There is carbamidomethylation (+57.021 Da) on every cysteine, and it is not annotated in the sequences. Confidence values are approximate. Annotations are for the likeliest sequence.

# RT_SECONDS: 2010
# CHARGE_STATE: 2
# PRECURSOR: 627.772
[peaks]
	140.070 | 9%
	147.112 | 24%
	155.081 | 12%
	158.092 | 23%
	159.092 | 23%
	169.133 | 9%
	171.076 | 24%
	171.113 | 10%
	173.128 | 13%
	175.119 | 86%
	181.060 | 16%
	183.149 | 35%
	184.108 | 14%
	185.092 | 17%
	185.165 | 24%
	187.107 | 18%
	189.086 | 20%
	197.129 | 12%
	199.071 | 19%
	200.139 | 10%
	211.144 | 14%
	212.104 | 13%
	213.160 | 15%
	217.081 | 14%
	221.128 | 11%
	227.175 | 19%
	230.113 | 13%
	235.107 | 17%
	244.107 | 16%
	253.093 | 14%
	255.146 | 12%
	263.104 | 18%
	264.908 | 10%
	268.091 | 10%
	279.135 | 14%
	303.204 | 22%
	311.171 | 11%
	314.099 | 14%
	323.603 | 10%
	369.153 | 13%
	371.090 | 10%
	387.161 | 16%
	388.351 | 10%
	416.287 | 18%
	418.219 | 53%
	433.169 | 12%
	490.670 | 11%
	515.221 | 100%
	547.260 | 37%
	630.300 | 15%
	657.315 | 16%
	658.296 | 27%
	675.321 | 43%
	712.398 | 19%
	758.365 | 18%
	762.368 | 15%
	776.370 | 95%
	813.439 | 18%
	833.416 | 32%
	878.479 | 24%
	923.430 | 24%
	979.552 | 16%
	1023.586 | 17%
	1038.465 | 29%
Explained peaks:
m/z 158.09: y1-NH3+
m/z 159.09: immonium W
m/z 175.12: y1+
m/z 189.09: a2+
m/z 199.07: b2-H2O+
m/z 217.08: b2+
m/z 314.10: b3-H2O+
m/z 418.22: y3+
m/z 547.26: y4+
m/z 657.32: y5-H2O+
m/z 658.30: y5-NH3+
m/z 675.32: y5+
m/z 758.37: y6-H2O+
m/z 776.37: y6+
m/z 923.43: y7+
m/z 1038.47: y8+
First choice: ESDFTQEGWR, probability 99%
Modified residues: none
Formula: C54H75N15O20
Calculated monoisotopic mass: 1253.5313 Da
Intensity explained: 39%
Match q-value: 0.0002
Taxon: Madurella mycetomatis
Neutral mass: 1253.529 Da
Residues the ladder does not order: E1-S2, G8-W9

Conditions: Sample from Madurella mycetomatis. Sample details: strain: MM55; material: mycelia; treatment: iron limitation; time: 7 days; medium: iron-deplete yeast nitrogen base with glucose and glutamine, pH 6.5; extract: SDS lysate, FASP tryptic digest. Protease: trypsin. The mass spectrometer used was Q Exactive, with HCD as the fragmentation method.